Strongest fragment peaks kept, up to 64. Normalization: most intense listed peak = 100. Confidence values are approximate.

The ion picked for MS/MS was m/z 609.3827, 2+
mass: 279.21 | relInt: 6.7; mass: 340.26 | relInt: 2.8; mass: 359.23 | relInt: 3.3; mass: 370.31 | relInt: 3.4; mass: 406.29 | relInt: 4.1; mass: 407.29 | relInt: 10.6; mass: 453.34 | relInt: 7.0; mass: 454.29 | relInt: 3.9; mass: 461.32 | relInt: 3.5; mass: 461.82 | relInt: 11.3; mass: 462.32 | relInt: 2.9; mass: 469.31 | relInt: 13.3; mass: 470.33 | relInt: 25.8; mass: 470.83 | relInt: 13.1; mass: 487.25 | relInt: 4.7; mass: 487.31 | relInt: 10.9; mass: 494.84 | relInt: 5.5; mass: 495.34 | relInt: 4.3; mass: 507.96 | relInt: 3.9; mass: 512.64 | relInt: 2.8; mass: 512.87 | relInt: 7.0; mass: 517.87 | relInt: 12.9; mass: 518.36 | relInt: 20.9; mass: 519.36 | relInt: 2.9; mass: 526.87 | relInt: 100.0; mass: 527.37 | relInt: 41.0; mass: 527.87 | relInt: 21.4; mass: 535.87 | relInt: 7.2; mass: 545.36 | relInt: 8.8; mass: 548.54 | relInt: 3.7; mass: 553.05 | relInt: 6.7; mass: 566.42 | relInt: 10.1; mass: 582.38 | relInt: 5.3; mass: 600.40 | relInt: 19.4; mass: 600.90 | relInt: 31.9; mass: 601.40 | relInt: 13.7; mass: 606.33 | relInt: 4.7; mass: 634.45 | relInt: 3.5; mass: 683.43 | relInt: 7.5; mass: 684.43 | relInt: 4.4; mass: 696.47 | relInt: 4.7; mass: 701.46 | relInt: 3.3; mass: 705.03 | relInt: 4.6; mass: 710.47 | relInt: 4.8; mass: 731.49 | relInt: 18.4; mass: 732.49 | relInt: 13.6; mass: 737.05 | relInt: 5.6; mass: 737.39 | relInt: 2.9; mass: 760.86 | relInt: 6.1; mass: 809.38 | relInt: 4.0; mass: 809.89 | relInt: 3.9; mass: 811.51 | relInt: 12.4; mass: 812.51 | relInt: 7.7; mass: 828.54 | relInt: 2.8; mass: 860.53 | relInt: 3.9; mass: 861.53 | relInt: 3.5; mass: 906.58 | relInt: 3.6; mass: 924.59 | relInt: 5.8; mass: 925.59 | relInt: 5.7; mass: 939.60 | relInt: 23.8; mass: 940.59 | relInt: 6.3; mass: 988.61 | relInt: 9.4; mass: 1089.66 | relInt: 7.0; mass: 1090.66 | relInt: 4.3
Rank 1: KTKEPVKKIF, probability 99%
Modifications: none | Chemical formula: C58H100N14O14 | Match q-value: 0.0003 | Protein match: Heterogeneous nuclear ribonucleoprotein D0 (HNRNPD, Q14103) | Protein positions: 176-185 | Species: Homo sapiens | Observed mass: 1216.751 Da | Termini: one end was not made by the enzyme
Fragment ions:
* 279.21 = y2
* 340.26 = b3-H2O
* 407.29 = y3
* 469.31 = b4-H2O
* 470.33 = b4-NH3 or b8++
* 487.31 = b4
* 494.84 = y8++
* 518.36 = y4-NH3
* 519.36 = y4-NH3 M+1
* 526.87 = b9++
* 545.36 = y9++
* 566.42 = b5-H2O
* 600.40 = precursor-H2O++
* 634.45 = y5
* 683.43 = b6
* 684.43 = b6 M+1
* 731.49 = y6
* 811.51 = b7
* 812.51 = b7 M+1
* 860.53 = y7
* 939.60 = b8
* 940.59 = b8 M+1
* 988.61 = y8
* 1089.66 = y9
* 1090.66 = y9 M+1

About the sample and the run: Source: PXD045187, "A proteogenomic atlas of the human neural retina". Organism of origin: Homo sapiens. Proteogenomic atlas of the healthy human neural retina, combining long-read RNA sequencing, whole-genome sequencing and shotgun proteomics to find novel transcript and protein isoforms. Neural retina from three donors without visual impairment was digested with several proteases to maximise coverage and searched against a custom database of predicted novel open reading frames. Conditions of this sample: material: neural retina; clinical group: healthy (no visual impairment). The proteins underwent chymotrypsin digestion. What were the spectra measured on? timsTOF Pro 2. Fragment m/z values are accurate only to about 0.5.